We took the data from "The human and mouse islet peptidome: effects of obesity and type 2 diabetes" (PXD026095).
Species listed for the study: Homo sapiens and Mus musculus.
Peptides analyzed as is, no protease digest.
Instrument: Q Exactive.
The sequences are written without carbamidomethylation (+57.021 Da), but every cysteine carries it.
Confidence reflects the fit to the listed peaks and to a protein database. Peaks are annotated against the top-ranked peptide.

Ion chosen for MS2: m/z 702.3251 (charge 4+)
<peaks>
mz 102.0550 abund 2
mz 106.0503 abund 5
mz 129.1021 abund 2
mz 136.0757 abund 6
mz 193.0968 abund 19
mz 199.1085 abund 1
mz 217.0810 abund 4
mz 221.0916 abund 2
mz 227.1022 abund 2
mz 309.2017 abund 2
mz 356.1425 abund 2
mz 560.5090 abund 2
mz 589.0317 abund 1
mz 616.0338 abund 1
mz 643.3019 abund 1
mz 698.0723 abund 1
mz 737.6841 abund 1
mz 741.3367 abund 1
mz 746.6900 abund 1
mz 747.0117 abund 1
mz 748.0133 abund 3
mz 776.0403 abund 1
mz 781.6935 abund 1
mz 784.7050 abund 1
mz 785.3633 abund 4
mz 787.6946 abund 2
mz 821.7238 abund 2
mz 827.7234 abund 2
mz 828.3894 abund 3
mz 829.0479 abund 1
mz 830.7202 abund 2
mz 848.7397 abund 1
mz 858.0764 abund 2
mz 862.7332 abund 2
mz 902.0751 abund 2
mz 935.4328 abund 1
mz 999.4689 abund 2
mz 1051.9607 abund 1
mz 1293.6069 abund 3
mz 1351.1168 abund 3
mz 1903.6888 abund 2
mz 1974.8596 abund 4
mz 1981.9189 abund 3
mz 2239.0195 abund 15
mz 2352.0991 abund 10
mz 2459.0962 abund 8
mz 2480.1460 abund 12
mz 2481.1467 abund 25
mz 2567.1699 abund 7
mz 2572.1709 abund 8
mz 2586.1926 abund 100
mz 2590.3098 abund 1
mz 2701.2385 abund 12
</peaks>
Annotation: 106.05 [y1]; 1974.86 [y17]; 2586.19 [y22]; 1293.61 [y22++]; 862.73 [y22+++]; 221.09 [b2]; 2459.10 [b21]; 2572.17 [b22]; 858.08 [b22+++]; 2701.24 [b23]; 1351.12 [b23++]; 217.08 [y2-H2O]; 785.36 [y14-H2O++]; 193.10 [a2]; 698.07 [parent-NH3++++]; 199.11 [internal-PE-CO]; 227.10 [internal-PE]; 356.14 [internal-PEE]; 102.06 [imm. E]; 136.08 [imm. Y]
Candidate: GYPEEKKEEEGSANRRPEDQELES, probability 0.60